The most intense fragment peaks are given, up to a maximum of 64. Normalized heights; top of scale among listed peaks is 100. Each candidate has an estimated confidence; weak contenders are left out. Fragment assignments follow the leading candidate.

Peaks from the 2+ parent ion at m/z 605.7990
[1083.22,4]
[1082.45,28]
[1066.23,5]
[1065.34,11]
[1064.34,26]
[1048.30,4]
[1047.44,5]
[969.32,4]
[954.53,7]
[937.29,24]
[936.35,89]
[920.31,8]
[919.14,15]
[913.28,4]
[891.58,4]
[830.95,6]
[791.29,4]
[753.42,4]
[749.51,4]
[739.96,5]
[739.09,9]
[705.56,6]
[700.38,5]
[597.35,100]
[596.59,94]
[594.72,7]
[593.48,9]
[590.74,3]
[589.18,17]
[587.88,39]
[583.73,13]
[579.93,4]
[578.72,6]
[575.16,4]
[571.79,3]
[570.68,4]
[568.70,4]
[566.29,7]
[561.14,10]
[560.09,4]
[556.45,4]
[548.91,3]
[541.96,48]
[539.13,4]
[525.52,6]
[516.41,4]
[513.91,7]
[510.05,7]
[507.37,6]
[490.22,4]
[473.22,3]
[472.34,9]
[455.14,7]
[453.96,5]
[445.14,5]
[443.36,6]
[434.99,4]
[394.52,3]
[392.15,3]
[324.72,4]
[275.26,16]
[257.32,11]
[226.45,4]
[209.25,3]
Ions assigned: {"275.26": "y2", "739.09": "y5", "1082.45": "y8", "541.96": "y8²⁺", "472.34": "b4", "936.35": "b7", "1064.34": "b8", "257.32": "y2-H2O", "455.14": "b4-NH3", "919.14": "b7-NH3", "1047.44": "b8-NH3", "596.59": "parent-H2O²⁺", "473.22": "b4 isotope", "739.96": "y5 isotope", "920.31": "b7-NH3 isotope", "937.29": "b7 isotope", "1048.30": "b8-NH3 isotope", "1065.34": "b8 isotope"}
Proposed peptide: KNNDYWDKK (0.80)

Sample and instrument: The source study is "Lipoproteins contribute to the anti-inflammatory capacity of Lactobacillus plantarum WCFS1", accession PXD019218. In terms of species, the sample is from Lactiplantibacillus plantarum WCFS1. Recorded for this sample: strain: WCFS1; material: culture supernatant proteins; medium: chemically defined medium; extract: TCA precipitation, SDS-PAGE gel slices; genotype: lgt deletion mutant; fraction: gel slice 1. Enzyme: trypsin. MS2 spectra: CID, acquired on LTQ Orbitrap. Fragments were measured at unit resolution, so match them within 0.5 m/z.